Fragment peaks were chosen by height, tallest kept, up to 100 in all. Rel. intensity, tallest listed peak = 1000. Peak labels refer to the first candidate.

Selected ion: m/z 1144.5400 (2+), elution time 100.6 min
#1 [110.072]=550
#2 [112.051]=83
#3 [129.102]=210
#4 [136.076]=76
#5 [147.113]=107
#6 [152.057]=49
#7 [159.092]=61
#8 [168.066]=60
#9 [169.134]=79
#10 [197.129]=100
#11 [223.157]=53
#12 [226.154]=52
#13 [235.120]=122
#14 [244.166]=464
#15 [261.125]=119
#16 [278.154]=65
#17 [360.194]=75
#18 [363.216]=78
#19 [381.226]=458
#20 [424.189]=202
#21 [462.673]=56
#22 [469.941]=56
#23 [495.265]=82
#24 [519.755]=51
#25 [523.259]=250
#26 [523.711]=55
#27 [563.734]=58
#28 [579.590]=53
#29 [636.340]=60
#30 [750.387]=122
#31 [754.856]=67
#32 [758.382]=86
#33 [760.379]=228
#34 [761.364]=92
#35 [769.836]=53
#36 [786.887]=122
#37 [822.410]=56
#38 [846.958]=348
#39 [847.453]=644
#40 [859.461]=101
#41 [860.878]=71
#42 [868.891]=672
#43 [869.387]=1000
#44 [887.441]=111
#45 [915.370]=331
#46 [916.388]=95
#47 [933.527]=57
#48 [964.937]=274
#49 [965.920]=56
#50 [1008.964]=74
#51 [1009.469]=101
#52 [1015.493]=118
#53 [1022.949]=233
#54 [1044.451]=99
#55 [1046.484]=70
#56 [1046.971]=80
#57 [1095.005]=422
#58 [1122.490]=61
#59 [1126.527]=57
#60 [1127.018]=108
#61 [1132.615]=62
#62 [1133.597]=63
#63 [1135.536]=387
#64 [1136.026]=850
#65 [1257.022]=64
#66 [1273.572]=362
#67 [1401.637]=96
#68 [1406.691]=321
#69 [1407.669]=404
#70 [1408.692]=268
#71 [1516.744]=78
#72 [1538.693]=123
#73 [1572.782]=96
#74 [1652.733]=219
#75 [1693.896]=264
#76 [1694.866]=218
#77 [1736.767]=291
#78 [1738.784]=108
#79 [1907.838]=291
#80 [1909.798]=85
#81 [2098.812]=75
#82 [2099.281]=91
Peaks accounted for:
y1: 147.113
y2: 244.166
y3: 381.226
y8: 1044.451
y10: 1273.572
y11: 1401.637
y12: 1538.693
y12²⁺: 769.836
y13: 1652.733
y15²⁺: 964.937
y16²⁺: 1046.484
y17²⁺: 1095.005
b2: 197.129
b3: 360.194
b4: 523.259
b5: 636.340
b6: 750.387
b7: 887.441
b8: 1015.493
b15: 1907.838
b16²⁺: 1022.949
y1-H2O: 129.102
y2-H2O: 226.154
y3-H2O: 363.216
a2: 169.134
a4: 495.265
precursor-H2O²⁺: 1135.536
precursor-NH3²⁺: 1136.026
internal HP: 235.120
internal PY: 261.125
internal PYY: 424.189
H immonium: 110.072
Y immonium: 136.076
W immonium: 159.092
Interpretation: VPYYINHQTQTTC[+57.0215]WDHPK (high)
Chemical formula: C103H146N28O30S
Precursor error: +7.6 ppm
Bond coverage: 12 of 17
From protein: Utrophin (UTRN, P46939)
Species: Homo sapiens
Observed mass: 2287.065 Da
Order not shown by the fragments: T9-Q10, T11-D15

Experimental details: Organism(s): Homo sapiens. Sample conditions: material: cells; extract: HLA class I bound peptides (immunoprecipitation); fraction: SCX fraction 3. Note that fragmentation was by HCD.